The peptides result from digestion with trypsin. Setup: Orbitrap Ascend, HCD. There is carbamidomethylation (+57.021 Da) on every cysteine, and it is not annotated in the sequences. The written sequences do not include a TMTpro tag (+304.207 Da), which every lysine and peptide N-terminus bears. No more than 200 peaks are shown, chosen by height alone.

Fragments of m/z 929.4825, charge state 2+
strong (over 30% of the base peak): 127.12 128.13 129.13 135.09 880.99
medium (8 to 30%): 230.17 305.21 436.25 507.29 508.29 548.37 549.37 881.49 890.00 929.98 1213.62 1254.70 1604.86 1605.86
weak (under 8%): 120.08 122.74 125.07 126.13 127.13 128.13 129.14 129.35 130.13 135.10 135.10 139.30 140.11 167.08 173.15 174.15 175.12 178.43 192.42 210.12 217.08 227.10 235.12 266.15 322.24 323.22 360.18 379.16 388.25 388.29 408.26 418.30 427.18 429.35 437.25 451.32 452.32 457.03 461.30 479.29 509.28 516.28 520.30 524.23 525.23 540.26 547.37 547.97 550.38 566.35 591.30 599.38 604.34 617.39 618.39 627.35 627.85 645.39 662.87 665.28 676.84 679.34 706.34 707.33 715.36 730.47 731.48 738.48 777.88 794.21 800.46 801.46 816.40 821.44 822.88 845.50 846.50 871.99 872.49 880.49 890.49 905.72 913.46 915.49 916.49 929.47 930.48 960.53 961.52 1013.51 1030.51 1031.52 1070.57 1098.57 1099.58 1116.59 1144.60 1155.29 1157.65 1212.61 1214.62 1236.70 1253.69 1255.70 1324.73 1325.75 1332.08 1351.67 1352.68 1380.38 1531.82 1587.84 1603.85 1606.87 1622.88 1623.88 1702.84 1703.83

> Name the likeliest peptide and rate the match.
  MAPPVDDLS[Phospho]PK [secure]

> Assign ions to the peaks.
y1 (451.32), y2 (548.37), y3 (715.36), y9 (1351.67), b1 (436.25), b2 (507.29), b3 (604.34), b5 (800.46), b6 (915.49), b7 (1030.51), y3-H3PO4 (617.39), y4-H3PO4 (730.47), y5-H3PO4 (845.50), y6-H3PO4 (960.53), y9-H3PO4 (1253.69), y9-H3PO4++ (627.35), y10-H3PO4 (1324.73), y10-H3PO4++ (662.87), b9-H3PO4 (1212.61), a1 (408.26), a2 (479.29), precursor-H3PO4++ (880.49), int APP (266.15), int PVDD (427.18), int PPVDD (524.23), intact tag (305.21), reporter (126.13), reporter (127.12), reporter (127.13), reporter (128.13), reporter (128.13), reporter (129.13), reporter (129.14), reporter (130.13), b1 M+1 (437.25), y1 M+1 (452.32), b2 M+1 (508.29), int PPVDD M+1 (525.23), y2 M+1 (549.37), y2 M+2 (550.38), y3-H3PO4 M+1 (618.39), y5-H3PO4 M+1 (846.50), b6 M+1 (916.49)

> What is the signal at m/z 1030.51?
The m/z 1030.51 peak is b7, meaning the first 7 residues (MAPPVDD), charge 1+.

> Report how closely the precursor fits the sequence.
Computed m/z 929.4875, giving -5.4 ppm error.

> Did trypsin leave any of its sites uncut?
Zero.

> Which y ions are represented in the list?
y1, y2, y3 and y9.